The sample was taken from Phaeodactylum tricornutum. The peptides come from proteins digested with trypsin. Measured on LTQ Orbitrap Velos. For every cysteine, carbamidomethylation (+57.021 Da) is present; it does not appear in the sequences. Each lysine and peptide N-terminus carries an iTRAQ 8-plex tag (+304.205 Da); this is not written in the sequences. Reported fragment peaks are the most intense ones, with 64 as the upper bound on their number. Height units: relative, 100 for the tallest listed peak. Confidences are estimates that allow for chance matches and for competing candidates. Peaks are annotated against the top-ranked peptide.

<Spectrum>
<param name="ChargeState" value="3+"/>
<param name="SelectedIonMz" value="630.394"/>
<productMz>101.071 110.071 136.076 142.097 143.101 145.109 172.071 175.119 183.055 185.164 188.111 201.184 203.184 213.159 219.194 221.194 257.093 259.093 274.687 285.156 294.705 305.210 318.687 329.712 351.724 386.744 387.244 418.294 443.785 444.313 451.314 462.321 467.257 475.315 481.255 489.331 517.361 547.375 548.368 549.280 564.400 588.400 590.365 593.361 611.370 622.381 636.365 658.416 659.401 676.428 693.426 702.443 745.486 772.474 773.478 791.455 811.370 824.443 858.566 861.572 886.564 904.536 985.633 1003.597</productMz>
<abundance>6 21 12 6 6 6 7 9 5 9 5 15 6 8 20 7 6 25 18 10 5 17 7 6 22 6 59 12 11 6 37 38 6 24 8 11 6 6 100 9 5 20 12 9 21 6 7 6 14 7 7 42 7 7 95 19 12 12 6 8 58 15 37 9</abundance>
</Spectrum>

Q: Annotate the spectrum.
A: y1 451.31, y2 548.37, y2(2+) 274.69, y3 676.43, y4 791.46, y5 904.54, y6 1003.60, b2 475.32, b3 588.40, b4 702.44, b5 773.48, b6 886.56, b7 985.63, y3-H2O 658.42, y3-NH3 659.40, a5 745.49, a6 858.57, internal IV-CO 185.16, internal IV 213.16, Q immonium 101.07, cleaved tag 305.21

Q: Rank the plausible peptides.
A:
1) GLLNAIVIDQPK | 98%

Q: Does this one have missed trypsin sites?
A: None were missed.

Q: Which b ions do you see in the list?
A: b2, b3, b4, b5, b6 and b7.

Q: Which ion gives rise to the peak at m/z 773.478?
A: m/z 773.478 is b5: the first 5 residues (GLLNA), charge 1+.